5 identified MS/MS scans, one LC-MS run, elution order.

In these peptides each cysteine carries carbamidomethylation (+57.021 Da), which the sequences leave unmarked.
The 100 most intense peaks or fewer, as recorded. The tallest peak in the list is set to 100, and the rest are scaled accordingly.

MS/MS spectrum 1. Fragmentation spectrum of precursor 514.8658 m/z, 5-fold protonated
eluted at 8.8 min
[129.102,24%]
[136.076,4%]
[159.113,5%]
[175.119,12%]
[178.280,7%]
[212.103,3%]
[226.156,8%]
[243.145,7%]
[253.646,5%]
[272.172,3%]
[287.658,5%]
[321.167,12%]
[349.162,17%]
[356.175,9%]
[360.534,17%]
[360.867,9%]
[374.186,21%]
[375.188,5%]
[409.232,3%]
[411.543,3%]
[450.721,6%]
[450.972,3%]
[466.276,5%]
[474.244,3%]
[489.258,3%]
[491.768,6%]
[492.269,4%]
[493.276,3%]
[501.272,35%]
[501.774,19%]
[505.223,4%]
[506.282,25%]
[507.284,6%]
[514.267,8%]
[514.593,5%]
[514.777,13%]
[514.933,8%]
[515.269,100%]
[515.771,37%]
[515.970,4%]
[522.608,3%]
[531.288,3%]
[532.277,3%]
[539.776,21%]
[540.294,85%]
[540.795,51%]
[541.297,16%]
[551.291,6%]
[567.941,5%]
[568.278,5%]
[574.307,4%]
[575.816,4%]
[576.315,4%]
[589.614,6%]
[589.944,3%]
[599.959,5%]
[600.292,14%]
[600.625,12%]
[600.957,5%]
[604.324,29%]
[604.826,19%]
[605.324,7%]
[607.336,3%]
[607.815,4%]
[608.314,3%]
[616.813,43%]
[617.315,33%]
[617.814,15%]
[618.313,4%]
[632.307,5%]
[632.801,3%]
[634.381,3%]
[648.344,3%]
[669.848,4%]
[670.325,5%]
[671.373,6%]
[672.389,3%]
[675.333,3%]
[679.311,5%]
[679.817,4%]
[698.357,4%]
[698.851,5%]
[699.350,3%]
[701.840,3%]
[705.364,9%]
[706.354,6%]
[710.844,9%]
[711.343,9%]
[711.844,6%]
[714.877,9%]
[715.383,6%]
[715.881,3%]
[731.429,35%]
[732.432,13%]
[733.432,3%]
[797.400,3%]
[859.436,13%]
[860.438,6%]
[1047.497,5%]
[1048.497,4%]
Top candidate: GGKMPGGPKPGGGPGMGAPGGHPKPPHR, probability 99%
Explained peaks: 175.12 = y1 | 212.10 = internal PGG | 226.16 = internal PK | 243.15 = b3 | 253.65 = y4^2 | 349.16 = internal PGGH | 356.18 = b4-H2O | 360.53 = y10^3 | 360.87 = y10^3 isotope | 374.19 = b4 | 375.19 = b4 isotope | 409.23 = y3 | 411.54 = b15^3 | 474.24 = b11-NH3^2 | 489.26 = y4-NH3 | 491.77 = y9^2 | 492.27 = y9^2 isotope | 506.28 = y4 | 507.28 = y4 isotope | 539.78 = b13^2 | 540.29 = y10^2 | 540.80 = y10^2 isotope | 541.30 = y10^2 2nd isotope | 574.31 = internal PGGHPK | 575.82 = y11^2 | 576.32 = y11^2 isotope | 604.32 = y12^2 | 604.83 = y12^2 isotope | 605.32 = y12^2 2nd isotope | 607.82 = b15-H2O^2 | 608.31 = b15-H2O^2 isotope | 616.81 = b15^2 | 617.32 = b15^2 isotope | 617.81 = b15^2 2nd isotope | 618.31 = b15^2 3rd isotope | 634.38 = y5 | 669.85 = y13^2 | 698.36 = y14^2 | 701.84 = b17-H2O^2 | 710.84 = b17^2 | 711.34 = b17^2 isotope | 711.84 = b17^2 2nd isotope | 731.43 = y6 | 732.43 = y6 isotope | 733.43 = y6 2nd isotope

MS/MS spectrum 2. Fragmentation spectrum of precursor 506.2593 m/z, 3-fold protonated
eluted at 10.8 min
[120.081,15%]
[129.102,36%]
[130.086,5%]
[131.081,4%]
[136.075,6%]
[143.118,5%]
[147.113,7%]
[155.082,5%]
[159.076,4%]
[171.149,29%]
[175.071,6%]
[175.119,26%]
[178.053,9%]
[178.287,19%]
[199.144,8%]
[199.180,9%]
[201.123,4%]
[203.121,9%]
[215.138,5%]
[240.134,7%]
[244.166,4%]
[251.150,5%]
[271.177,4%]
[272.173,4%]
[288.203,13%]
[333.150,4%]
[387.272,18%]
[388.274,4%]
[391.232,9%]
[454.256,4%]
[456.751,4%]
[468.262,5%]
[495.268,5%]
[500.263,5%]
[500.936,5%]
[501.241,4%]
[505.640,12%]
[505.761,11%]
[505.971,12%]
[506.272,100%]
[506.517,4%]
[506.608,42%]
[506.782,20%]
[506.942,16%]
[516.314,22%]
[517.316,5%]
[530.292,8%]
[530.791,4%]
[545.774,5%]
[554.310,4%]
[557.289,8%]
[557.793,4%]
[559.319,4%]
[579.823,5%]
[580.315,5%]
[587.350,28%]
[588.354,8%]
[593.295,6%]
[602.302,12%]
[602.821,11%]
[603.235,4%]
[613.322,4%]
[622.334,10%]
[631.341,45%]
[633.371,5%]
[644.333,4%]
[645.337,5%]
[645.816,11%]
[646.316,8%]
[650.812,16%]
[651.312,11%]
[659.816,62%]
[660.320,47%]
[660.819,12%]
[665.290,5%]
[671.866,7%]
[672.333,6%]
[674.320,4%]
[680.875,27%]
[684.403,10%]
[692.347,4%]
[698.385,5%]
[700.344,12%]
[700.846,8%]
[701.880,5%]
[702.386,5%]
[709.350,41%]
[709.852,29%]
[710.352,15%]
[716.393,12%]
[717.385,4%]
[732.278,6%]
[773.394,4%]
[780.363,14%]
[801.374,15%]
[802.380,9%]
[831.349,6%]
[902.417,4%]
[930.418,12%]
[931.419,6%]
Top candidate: VVDRDSEEAEVIR, probability 99%
Explained peaks: 171.15 = a2 | 175.12 = y1 | 199.14 = b2 | 271.18 = y2-NH3 | 288.20 = y2 | 387.27 = y3 | 388.27 = y3 isotope | 516.31 = y4 | 517.32 = y4 isotope | 587.35 = y5 | 588.35 = y5 isotope | 593.30 = y10-H2O^2 | 602.30 = y10^2 | 644.33 = a6 | 650.81 = y11-H2O^2 | 651.31 = y11-H2O^2 isotope | 659.82 = y11^2 | 660.32 = y11^2 isotope | 660.82 = y11^2 2nd isotope | 672.33 = b6 | 698.39 = y6-H2O | 700.34 = y12-H2O^2 | 700.85 = y12-H2O^2 isotope | 709.35 = y12^2 | 709.85 = y12^2 isotope | 710.35 = y12^2 2nd isotope | 716.39 = y6 | 801.37 = b7 | 802.38 = b7 isotope | 902.42 = a8 | 930.42 = b8 | 931.42 = b8 isotope

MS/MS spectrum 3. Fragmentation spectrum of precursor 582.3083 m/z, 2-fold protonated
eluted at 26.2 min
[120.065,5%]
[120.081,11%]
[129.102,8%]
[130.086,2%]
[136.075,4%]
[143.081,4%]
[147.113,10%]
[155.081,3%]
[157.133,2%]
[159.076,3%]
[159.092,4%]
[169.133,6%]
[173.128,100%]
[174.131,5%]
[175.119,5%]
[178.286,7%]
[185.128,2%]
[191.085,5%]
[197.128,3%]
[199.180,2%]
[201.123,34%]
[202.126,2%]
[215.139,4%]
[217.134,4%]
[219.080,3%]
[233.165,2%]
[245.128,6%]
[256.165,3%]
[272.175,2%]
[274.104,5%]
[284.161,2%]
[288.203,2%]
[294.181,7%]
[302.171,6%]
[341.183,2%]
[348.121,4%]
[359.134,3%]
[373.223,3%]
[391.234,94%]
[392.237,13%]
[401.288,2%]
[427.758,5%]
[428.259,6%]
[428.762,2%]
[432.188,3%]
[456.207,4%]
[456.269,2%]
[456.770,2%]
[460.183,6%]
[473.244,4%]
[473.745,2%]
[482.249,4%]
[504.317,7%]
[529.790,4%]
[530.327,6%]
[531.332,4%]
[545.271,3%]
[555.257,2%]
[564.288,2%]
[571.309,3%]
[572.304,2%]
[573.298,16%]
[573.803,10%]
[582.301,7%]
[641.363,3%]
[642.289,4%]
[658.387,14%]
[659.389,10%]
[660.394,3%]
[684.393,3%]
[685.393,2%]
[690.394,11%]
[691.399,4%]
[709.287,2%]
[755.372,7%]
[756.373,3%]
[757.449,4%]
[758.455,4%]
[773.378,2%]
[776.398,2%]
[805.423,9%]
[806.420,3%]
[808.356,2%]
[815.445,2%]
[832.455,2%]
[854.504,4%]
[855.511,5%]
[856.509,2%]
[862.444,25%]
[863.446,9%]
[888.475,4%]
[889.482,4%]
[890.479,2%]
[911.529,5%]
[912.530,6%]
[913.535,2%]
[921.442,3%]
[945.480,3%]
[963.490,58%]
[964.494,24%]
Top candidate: SLTGDWIPFK, probability 99%
Explained peaks: 120.08 = imm(F) | 129.10 = y1-H2O | 130.09 = y1-NH3 | 147.11 = y1 | 159.08 = internal TG | 159.09 = imm(W) | 173.13 = a2 | 174.13 = a2 isotope | 197.13 = internal LT-H2O | 201.12 = b2 | 202.13 = b2 isotope | 215.14 = internal LT | 217.13 = internal PF-CO | 245.13 = internal PF | 274.10 = internal TGD | 284.16 = b3-H2O | 294.18 = y2 | 302.17 = b3 | 341.18 = b4-H2O | 359.13 = internal GDW | 373.22 = y3-H2O | 391.23 = y3 | 392.24 = y3 isotope | 456.21 = b5-H2O | 460.18 = internal TGDW | 473.24 = y8-H2O^2 | 473.75 = y8-H2O^2 isotope | 482.25 = y8^2 | 504.32 = y4 | 529.79 = y9-H2O^2 | 573.30 = p-H2O^2 | 573.80 = p-H2O^2 isotope | 642.29 = b6-H2O | 690.39 = y5 | 691.40 = y5 isotope | 755.37 = b7-H2O | 756.37 = b7-H2O isotope | 773.38 = b7 | 805.42 = y6 | 806.42 = y6 isotope | 862.44 = y7 | 863.45 = y7 isotope | 945.48 = y8-H2O | 963.49 = y8 | 964.49 = y8 isotope
Probably mixed in: IAKEEIFGPVQEILR [z=3] - 175.12 = y1 | 185.13 = b2 | 288.20 = y2 | 401.29 = y3 | 530.33 = y4 | 571.31 = b5 | 658.39 = y5 | 684.39 = b6 | 854.50 = y7 | 888.48 = b8 | 911.53 = y8

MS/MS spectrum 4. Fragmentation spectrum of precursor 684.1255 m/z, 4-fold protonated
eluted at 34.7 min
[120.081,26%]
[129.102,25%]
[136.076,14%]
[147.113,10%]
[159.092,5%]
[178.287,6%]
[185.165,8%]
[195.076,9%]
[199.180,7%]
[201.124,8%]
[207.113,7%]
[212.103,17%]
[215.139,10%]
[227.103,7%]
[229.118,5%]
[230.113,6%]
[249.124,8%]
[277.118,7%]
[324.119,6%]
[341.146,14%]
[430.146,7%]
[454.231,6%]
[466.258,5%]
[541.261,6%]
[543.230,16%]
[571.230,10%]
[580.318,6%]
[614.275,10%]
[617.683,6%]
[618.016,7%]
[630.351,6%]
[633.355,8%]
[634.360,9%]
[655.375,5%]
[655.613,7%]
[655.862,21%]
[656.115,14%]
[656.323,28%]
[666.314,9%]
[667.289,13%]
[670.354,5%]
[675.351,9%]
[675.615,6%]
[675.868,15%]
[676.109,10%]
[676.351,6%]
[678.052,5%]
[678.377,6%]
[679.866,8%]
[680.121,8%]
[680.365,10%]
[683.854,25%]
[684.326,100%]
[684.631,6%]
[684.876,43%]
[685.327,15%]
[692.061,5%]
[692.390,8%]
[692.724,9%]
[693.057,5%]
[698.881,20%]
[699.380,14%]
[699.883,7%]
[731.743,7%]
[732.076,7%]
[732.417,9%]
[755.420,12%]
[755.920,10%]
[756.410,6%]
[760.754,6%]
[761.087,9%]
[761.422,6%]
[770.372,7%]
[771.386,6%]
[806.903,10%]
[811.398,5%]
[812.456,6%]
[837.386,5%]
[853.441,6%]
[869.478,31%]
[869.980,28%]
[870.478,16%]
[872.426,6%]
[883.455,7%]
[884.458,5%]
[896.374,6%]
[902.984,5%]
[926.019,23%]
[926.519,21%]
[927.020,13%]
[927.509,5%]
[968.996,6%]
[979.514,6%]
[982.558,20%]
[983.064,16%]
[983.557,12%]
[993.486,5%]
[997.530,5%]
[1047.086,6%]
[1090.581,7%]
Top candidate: NPELSTQLIDIIHTAASQANKDLLK, probability 99%
Explained peaks: 129.10 = y1-H2O | 147.11 = y1 | 195.08 = b2-NH3 | 212.10 = b2 | 230.11 = internal AAS | 324.12 = b3-NH3 | 341.15 = b3 | 454.23 = b4 | 466.26 = y13^3 | 541.26 = b5 | 617.68 = y17^3 | 618.02 = y17^3 isotope | 630.35 = y12^2 | 655.38 = y18^3 | 655.61 = y24^4 | 655.86 = y24^4 isotope | 656.12 = y24^4 2nd isotope | 656.32 = internal PELSTQ | 679.87 = p-NH3^4 | 680.12 = p-NH3^4 isotope | 698.88 = y13^2 | 699.38 = y13^2 isotope | 699.88 = y13^2 2nd isotope | 731.74 = y20^3 | 732.08 = y20^3 isotope | 732.42 = y20^3 2nd isotope | 755.42 = y14^2 | 755.92 = y14^2 isotope | 760.75 = y21^3 | 761.09 = y21^3 isotope | 761.42 = y21^3 2nd isotope | 770.37 = b7 | 869.48 = y16^2 | 869.98 = y16^2 isotope | 870.48 = y16^2 2nd isotope | 883.46 = b8 | 884.46 = b8 isotope | 902.98 = b17^2 | 926.02 = y17^2 | 926.52 = y17^2 isotope | 927.02 = y17^2 2nd isotope | 979.51 = b9-NH3 | 982.56 = y18^2 | 983.06 = y18^2 isotope | 983.56 = y18^2 2nd isotope

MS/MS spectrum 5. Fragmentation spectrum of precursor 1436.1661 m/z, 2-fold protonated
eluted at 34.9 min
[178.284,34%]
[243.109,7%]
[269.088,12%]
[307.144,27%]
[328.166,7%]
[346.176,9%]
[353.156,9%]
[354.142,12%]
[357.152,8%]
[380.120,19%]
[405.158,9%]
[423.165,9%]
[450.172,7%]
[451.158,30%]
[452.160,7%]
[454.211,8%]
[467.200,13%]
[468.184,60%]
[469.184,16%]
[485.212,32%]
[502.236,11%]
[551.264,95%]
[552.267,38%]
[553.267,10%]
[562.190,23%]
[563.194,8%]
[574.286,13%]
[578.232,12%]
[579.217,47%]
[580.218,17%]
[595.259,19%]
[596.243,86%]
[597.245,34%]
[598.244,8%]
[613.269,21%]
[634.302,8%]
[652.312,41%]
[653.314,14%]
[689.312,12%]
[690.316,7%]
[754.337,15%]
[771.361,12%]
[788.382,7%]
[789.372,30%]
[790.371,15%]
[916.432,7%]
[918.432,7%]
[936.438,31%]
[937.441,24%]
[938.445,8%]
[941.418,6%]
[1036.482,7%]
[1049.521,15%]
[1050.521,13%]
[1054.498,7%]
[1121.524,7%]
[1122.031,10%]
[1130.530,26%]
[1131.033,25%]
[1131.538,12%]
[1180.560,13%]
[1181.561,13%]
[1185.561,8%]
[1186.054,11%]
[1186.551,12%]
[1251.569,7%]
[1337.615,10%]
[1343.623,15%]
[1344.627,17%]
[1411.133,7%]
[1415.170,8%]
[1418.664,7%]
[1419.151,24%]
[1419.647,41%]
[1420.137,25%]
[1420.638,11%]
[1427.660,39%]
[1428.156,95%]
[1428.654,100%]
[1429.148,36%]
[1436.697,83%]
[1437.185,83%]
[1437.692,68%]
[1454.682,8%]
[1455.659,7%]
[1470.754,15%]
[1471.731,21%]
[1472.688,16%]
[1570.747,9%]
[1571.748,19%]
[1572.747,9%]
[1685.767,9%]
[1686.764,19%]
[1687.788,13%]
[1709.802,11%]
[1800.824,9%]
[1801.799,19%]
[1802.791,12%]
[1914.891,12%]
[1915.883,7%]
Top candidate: QAGNNQPFTLDDVQYMIFHTPFCK, probability 99%
Explained peaks: 243.11 = internal NQ | 307.14 = y2 | 328.17 = internal PFT-H2O | 346.18 = internal PFT | 353.16 = b4-H2O | 354.14 = b4-NH3 | 357.15 = internal NNQ | 405.16 = internal PFC | 454.21 = y3 | 467.20 = b5-H2O | 468.18 = b5-NH3 | 469.18 = b5-NH3 isotope | 485.21 = b5 | 551.26 = y4 | 552.27 = y4 isotope | 553.27 = y4 2nd isotope | 574.29 = internal PFTLD | 595.26 = b6-H2O | 596.24 = b6-NH3 | 597.25 = b6-NH3 isotope | 598.24 = b6-NH3 2nd isotope | 613.27 = b6 | 634.30 = y5-H2O | 652.31 = y5 | 653.31 = y5 isotope | 689.31 = internal PFTLDD | 690.32 = internal PFTLDD isotope | 771.36 = y6-H2O | 789.37 = y6 | 790.37 = y6 isotope | 918.43 = y7-H2O | 936.44 = y7 | 937.44 = y7 isotope | 938.45 = y7 2nd isotope | 941.42 = b9-NH3 | 1049.52 = y8 | 1050.52 = y8 isotope | 1054.50 = b10-NH3 | 1121.52 = y18-NH3^2 | 1122.03 = y18-NH3^2 isotope | 1180.56 = y9 | 1181.56 = y9 isotope | 1185.56 = y19-NH3^2 | 1186.05 = y19-NH3^2 isotope | 1186.55 = y19-NH3^2 2nd isotope | 1343.62 = y10 | 1344.63 = y10 isotope | 1427.66 = p-NH3^2 | 1428.16 = p-NH3^2 isotope | 1428.65 = p-NH3^2 2nd isotope | 1429.15 = p-NH3^2 3rd isotope | 1570.75 = y12 | 1685.77 = y13 | 1800.82 = y14

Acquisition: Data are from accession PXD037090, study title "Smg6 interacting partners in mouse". Sample organism: Mus musculus. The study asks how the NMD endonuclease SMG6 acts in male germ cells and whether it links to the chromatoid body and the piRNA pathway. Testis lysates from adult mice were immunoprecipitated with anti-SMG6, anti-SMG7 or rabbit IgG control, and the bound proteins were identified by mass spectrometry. Conditions of this sample: material: chromatoid body from testis; genotype: Smg6 germ-cell conditional knockout (Ngn3-Cre); extract: DDX4 immunoprecipitation (chromatoid body isolation). Digestion of the proteins employed trypsin. Spectra from LTQ Orbitrap Elite, fragmentation method HCD.